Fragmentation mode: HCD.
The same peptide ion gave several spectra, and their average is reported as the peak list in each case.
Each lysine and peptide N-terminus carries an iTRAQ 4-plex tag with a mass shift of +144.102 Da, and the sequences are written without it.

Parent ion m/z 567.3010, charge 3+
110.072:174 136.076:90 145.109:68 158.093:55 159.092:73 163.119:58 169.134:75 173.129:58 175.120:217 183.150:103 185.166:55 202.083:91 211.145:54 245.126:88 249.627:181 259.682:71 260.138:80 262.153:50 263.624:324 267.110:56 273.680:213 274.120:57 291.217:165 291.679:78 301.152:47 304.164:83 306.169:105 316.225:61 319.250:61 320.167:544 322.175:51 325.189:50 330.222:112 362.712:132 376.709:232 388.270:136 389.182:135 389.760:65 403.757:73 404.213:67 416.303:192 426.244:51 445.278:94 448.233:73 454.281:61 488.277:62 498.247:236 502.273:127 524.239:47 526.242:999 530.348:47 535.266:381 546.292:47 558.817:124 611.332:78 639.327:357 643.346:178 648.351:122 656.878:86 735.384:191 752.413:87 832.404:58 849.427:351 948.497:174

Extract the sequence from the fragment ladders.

The 3+ precursor ion, m/z 567.3010, has neutral mass 1698.881 Da.

y series, C-terminal end first, starting from the mass of water plus a proton (19.018):
y1 175.120: +156.102 = R
y2 262.153: +87.033 = S
y3 448.233: +186.080 = W
y4 535.266: +87.033 = S
y5 648.351: +113.085 = L/I
y6 735.384: +87.033 = S
y7 849.427: +114.043 = N
y8 948.497: +99.070 = V
Intact peptide (MH+) less the final y ion: 751.39 = a gap that this step does not resolve

In the b series, reading runs from the N-terminus and begins at a proton (1.007):
b1 260.138: +259.131 = D with the terminal +144.10
b2 389.182: +129.044 = E
b3 526.242: +137.060 = H
b4 639.327: +113.085 = L/I
b5 752.413: +113.086 = L/I

The match is DEHLLVNSISWSR (calculated mass 1698.881 Da). The ladders do not distinguish L from I.

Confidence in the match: 99%
Peaks accounted for:
| m/z | ion |
|---|---|
| 526.242 | b3 |
| 320.167 | b4(2+) |
| 535.266 | y4 |
| 639.327 | b4 |
| 849.427 | y7 |
| 263.624 | b3(2+) |
| 498.247 | a3 |
| 376.709 | b5(2+) |
| 175.120 | y1 |
| 735.384 | y6 |
| 110.072 | imm. H |
| 948.497 | y8 |
| 389.182 | b2 |
| 648.351 | y5 |
| 202.083 | int. NS |
| 245.126 | y2-NH3 |
| 752.413 | b5 |
| 260.138 | b1 |
| 611.332 | a4 |
| 448.233 | y3 |
| 159.092 | imm. W |
| 145.109 | whole tag |
| 832.404 | y7-NH3 |
| 274.120 | int. SW |
| 267.110 | int. EH |
| 158.093 | y1-NH3 |
| 426.244 | b6(2+) |
| 262.153 | y2 |
| 301.152 | int. VNS |